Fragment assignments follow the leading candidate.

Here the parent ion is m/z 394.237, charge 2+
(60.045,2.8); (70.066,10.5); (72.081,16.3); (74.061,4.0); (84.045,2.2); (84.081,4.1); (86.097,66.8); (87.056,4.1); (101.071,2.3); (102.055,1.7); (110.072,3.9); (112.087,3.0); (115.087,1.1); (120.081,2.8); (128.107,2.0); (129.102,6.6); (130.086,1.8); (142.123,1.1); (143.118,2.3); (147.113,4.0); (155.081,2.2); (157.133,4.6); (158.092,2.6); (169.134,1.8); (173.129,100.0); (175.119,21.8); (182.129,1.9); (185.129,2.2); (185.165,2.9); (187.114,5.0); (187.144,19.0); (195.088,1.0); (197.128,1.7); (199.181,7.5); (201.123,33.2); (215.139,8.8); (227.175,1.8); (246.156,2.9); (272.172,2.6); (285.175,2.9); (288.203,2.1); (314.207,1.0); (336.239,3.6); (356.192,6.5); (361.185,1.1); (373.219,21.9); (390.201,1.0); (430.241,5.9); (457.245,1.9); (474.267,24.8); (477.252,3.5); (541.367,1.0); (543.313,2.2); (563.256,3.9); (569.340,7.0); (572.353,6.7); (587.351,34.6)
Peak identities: 175.119 (y1) | 373.219 (y3) | 474.267 (y4) | 587.351 (y5) | 201.123 (b2) | 314.207 (b3) | 158.092 (y1-17) | 356.192 (y3-17) | 457.245 (y4-17) | 569.340 (y5-18) | 285.175 (y5-18^2+) | 60.045 (a1) | 173.129 (a2) | 187.144 (int LT-28) | 197.128 (int LT-18) | 199.181 (int LL-28) | 215.139 (int LT) | 227.175 (int LL) | 70.066 (imm. P) | 74.061 (imm. T) | 86.097 (imm. L/I) | 112.087 (imm. R-17)
Assignment: SLLTPTR, 0.90
Modifications: none | Theoretical neutral mass: 786.4600 Da | Intensity explained: 77% | Bonds covered: 4 of 6 | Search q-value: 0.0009 | Source protein: Phosphoribosylformylglycinamidine cyclo-ligase (purM, Q0RUD2) | Protein positions: 250-256 | Protein's organism: Frankia alni

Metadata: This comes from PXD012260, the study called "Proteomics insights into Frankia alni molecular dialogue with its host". Sampled organism(s): Frankia alni ACN14a. Experimental condition: strain: ACN14a. Protease: trypsin. MS/MS acquired on Q Exactive.